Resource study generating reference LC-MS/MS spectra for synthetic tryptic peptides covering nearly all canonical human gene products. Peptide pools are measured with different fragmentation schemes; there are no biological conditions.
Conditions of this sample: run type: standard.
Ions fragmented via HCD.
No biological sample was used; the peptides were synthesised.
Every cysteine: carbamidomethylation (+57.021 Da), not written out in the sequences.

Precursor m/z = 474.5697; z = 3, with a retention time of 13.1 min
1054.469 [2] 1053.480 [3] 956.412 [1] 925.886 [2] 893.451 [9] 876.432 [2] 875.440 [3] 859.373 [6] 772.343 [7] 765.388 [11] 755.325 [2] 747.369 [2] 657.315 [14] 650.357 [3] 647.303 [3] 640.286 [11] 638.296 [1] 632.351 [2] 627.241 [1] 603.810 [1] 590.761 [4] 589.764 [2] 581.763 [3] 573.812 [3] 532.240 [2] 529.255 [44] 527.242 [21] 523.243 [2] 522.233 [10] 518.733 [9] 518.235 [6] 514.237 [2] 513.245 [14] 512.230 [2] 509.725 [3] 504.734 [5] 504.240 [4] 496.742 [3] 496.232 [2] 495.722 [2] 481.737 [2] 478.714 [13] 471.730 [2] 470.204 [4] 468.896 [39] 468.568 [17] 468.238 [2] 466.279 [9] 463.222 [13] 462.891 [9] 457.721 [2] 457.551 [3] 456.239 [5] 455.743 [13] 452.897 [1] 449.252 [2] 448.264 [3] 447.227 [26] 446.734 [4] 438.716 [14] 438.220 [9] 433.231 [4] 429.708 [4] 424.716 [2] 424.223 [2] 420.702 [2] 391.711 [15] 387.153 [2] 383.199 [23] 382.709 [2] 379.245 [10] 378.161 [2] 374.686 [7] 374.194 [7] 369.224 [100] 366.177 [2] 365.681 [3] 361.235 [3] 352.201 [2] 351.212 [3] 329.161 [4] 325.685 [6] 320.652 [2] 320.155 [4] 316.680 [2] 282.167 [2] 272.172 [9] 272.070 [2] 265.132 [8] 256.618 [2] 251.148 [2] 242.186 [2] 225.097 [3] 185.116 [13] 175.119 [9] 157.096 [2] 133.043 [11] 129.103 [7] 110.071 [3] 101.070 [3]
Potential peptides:
1. KLHSPSDQCPPR | 99%
PTMs: only the fixed ones
Chemical formula: C59H96N20O19S
Mass error: -0.6 ppm
Cleavages seen: 11 of 11
Precursor neutral mass: 1420.687 Da
Peaks accounted for: 101.070 (imm Q), 110.071 (imm H), 133.043 (imm C(cam)), 175.119 (y1), 185.116 (y3^2), 225.097 (internal HS), 242.186 (b2), 251.148 (internal LH), 256.618 (y4-NH3^2), 265.132 (y4^2), 272.172 (y2), 282.167 (b5^2), 316.680 (b6-H2O^2), 325.685 (b6^2), 329.161 (y5^2), 351.212 (y3-H2O), 352.201 (y3-NH3), 361.235 (b3-H2O), 369.224 (y3), 374.194 (b7-H2O^2), 374.686 (b7-NH3^2), 378.161 (y6-NH3^2), 379.245 (b3), 383.199 (b7^2), 387.153 (internal SPSD), 438.220 (b8-H2O^2), 438.716 (b8-NH3^2), 447.227 (b8^2), 448.264 (b4-H2O), 449.252 (b4-NH3), 466.279 (b4), 468.568 (parent-H2O^3), 468.896 (parent-NH3^3), 470.204 (y8-NH3^2), 478.714 (y8^2), 512.230 (y4-NH3), 518.235 (b9-H2O^2), 518.733 (b9-NH3^2), 522.233 (y9^2), 527.242 (b9^2), 529.255 (y4), 581.763 (y10-H2O^2), 590.761 (y10^2), 632.351 (b6-H2O), 638.296 (y11-H2O^2), 640.286 (y5-NH3), 647.303 (y11^2), 650.357 (b6), 657.315 (y5), 765.388 (b7), 772.343 (y6), 859.373 (y7), 875.440 (b8-H2O), 893.451 (b8), 1053.480 (b9)